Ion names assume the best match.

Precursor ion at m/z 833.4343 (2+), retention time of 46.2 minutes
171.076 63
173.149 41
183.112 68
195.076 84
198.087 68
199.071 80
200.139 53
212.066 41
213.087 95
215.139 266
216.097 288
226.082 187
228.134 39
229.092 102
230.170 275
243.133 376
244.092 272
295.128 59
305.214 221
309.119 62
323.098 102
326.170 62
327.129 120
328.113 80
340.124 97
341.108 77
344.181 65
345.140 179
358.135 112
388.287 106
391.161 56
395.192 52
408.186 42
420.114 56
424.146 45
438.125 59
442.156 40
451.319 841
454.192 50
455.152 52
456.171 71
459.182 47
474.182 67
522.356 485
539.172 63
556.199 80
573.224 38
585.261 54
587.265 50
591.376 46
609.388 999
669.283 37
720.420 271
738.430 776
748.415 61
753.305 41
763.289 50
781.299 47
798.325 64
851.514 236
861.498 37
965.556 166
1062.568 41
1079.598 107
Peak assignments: y1 +K[TMTpro] = 451.319, y2 +A = 522.356, y3 +S = 609.388, y4 +E = 738.430, y5 +L = 851.514, y6 +N = 965.556, y7 +N = 1079.598, b2 +IE = 243.133, b3 +T = 344.181, b5 +NE = 587.265, y3-H2O = 591.376, y4-H2O = 720.420, y7-NH3 = 1062.568, b3-H2O = 326.170, b7-NH3 = 798.325, a2 = 215.139, internal TN-H2O = 198.087, internal NL-CO = 200.139, internal TN = 216.097, internal NE-H2O = 226.082, internal NL = 228.134, internal NN = 229.092, internal NE = 244.092, internal ETN-H2O = 327.129, internal NEN-H2O = 340.124, internal ETN = 345.140, internal NEN = 358.135, internal TNEN = 459.182, internal ETNE = 474.182, cleaved tag = 305.214
First choice: IETNENNLESAK[TMTpro] (confidence 99%)
Matched intensity: 75% | Backbone bonds with an ion: 9 of 11 | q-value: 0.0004 | Taxon: Mus musculus | Precursor neutral mass: 1664.854 Da | Residues the ladder does not order: I1-E2, N4-E5

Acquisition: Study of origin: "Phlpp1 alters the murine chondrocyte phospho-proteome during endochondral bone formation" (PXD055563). Sample source (organism): Mus musculus. Recorded for this sample: material: chondrocytes; extract: total protein (unenriched); fraction: 06. Peptides were generated by digestion with trypsin. Mass spectrometer used: Orbitrap Fusion Lumos.